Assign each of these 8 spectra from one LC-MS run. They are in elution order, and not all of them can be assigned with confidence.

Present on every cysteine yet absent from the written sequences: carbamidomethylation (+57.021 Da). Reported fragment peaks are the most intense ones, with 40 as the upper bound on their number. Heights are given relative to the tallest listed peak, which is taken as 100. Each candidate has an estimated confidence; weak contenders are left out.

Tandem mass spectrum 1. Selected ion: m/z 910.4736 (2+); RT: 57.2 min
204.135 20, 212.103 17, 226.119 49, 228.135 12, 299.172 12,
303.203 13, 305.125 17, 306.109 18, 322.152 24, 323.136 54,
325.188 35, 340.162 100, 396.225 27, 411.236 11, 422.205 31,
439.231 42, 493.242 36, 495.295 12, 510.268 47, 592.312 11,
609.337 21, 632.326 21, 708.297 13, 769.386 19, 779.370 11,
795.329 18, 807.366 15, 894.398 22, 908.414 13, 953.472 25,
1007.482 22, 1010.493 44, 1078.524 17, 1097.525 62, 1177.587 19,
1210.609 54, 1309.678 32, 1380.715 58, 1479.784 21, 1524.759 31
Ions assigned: nothing assigned
Call: not identified
Neutral mass: 1818.933 Da

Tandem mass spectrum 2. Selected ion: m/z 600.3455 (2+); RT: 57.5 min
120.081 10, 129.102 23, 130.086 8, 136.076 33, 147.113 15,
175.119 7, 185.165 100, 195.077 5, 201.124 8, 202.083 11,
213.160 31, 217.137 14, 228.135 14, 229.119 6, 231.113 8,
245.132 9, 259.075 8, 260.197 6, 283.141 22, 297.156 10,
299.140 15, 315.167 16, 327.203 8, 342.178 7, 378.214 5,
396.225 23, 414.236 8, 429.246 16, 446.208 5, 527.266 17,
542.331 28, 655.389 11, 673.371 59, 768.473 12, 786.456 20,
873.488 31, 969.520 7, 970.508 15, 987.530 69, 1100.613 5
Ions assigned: nothing assigned
Call: no reliable match
Neutral mass: 1198.676 Da

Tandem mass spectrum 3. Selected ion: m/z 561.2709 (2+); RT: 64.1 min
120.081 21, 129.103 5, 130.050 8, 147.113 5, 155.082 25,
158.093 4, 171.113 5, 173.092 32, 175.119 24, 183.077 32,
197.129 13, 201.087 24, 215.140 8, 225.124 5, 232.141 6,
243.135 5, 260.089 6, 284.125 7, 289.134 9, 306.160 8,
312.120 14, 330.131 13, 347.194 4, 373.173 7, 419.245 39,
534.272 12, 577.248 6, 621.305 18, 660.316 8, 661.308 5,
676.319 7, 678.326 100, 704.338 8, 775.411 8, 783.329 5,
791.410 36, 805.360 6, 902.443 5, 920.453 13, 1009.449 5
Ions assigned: nothing assigned
Call: unidentified
Neutral mass: 1120.527 Da
Seems to contain ions of: EAELGSDLMR, 2+, precursor 560.77. Ions: y1+ (175.12), b2+ (201.09), y2+ (306.16), b3+ (330.13), y3+ (419.25), y4+ (534.27), y5+ (621.31), y6+ (678.33), y7+ (791.41), y8+ (920.45)

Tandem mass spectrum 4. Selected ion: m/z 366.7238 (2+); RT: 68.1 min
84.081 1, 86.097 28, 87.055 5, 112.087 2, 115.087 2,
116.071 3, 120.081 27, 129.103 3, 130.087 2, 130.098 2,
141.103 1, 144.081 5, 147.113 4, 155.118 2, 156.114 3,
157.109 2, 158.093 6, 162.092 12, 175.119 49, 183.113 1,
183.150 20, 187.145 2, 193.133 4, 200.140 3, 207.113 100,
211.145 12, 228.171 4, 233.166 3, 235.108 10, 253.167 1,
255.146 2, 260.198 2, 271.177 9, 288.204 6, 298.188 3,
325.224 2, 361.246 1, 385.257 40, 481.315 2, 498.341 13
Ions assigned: nothing assigned
Call: not identified
Neutral mass: 731.433 Da

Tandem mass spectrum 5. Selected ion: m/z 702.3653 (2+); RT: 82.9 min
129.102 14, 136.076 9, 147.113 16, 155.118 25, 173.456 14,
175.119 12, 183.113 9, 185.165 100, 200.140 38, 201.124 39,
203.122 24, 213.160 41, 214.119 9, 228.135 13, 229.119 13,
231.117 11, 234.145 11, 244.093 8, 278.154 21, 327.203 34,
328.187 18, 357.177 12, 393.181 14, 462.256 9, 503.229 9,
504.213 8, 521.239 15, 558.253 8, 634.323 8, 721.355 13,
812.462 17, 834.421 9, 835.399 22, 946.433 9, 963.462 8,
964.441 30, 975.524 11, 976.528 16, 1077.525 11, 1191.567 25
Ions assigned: y1+ +K (147.11), y2+ +M (278.15), y3+ +D (393.18), y4+ +Q (521.24), y5+ +L (634.32), y6+ +S (721.36), y7+ +N (835.40), y8+ +E (964.44), y9+ +I (1077.53), y10+ +N (1191.57), b2+ +LV (213.16), b3+ +N (327.20), y1-H2O+ (129.10), y4-H2O+ (503.23), y4-NH3+ (504.21), y8-H2O+ (946.43), a2+ (185.17), int. SL-H2O (183.11), int. NI-CO (200.14), int. SL (201.12), int. VN (214.12), int. NI (228.14), int. EN (244.09), int. NIE (357.18)
Call: LVNIENSLQDMK
Probability: 50%
Other contenders: LVNLENSLQDMK (50%)
Neutral mass: 1402.716 Da

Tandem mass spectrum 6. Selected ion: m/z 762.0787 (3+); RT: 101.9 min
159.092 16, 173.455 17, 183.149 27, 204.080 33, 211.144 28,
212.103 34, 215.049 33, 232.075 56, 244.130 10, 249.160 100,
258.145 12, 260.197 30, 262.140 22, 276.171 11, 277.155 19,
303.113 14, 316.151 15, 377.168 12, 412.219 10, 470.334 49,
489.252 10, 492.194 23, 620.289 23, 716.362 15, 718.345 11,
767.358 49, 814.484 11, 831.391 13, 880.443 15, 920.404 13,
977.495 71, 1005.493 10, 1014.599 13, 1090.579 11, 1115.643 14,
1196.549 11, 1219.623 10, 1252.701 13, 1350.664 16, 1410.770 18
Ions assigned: nothing assigned
Call: unknown
Neutral mass: 2283.214 Da
Seems to contain ions of: YLSDLTDKMELPIFKDDDK, 3+, precursor 762.71. Ions: y2+ (262.14), b2+ (277.16), y3+ (377.17), y4+ (492.19), y5+ (620.29), y6+ (767.36), y7+ (880.44), y8+ (977.50), y9+ (1090.58), b10+ (1196.55), y10+ (1219.62), y11+ (1350.66)

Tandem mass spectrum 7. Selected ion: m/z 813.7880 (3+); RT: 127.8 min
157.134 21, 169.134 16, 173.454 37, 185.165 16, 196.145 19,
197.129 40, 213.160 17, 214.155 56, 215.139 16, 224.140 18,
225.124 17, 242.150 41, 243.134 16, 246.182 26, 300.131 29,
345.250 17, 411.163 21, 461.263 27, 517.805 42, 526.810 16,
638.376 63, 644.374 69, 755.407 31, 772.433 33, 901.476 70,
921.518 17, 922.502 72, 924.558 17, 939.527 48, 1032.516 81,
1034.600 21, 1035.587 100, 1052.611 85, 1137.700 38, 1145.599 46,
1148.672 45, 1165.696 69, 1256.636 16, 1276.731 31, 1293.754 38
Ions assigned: y2+ +VK (246.18), y3+ +V (345.25), y6+ +GNQ (644.37), y7+ +Q (772.43), y8+ +E (901.48), y9+ +M (1032.52), y10+ +L (1145.60), b2+ +QL (242.15), b8+ (939.53), b9+ +L (1052.61), b9++ (526.81), b10+ +I (1165.70), b11+ +Q (1293.75), y7-NH3+ (755.41), y11-NH3+ (1256.64), b2-H2O+ (224.14), b2-NH3+ (225.12), b8-H2O+ (921.52), b8-NH3+ (922.50), b8-H2O++ (461.26), b9-NH3+ (1035.59), b9-H2O++ (517.81), b10-NH3+ (1148.67), b11-NH3+ (1276.73), b11-H2O++ (638.38), a2+ (214.16), a10+ (1137.70), int. LE-CO (215.14), int. LE (243.13), int. QGN (300.13)
Call: QLEGLRLELIQLMEQGNQVVK with an M+1 precursor
Probability: 90%
Modifications: none | Explained intensity: 85% | Neutral mass: 2438.342 Da (M+1 peak) | Order not shown by the fragments: Q1-L2, E3-E8, G16-Q18, V20-K21

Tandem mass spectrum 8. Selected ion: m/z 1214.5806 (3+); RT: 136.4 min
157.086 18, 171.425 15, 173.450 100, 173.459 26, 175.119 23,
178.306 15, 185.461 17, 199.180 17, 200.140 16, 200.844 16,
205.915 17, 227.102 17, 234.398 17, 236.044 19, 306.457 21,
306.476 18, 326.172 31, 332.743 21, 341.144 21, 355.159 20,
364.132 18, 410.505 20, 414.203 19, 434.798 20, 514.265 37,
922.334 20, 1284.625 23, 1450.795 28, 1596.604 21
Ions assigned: nothing assigned
Call: no peptide assigned
Neutral mass: 3640.720 Da

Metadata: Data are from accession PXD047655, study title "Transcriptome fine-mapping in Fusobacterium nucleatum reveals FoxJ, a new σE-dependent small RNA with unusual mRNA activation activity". Derived from Fusobacterium nucleatum subsp. nucleatum ATCC 23726. The sample: strain: ATCC 23726; material: cells; genome: NZ_CP028109.1. Protease for the digest: trypsin. Fragmentation by HCD; spectra measured on Orbitrap Fusion.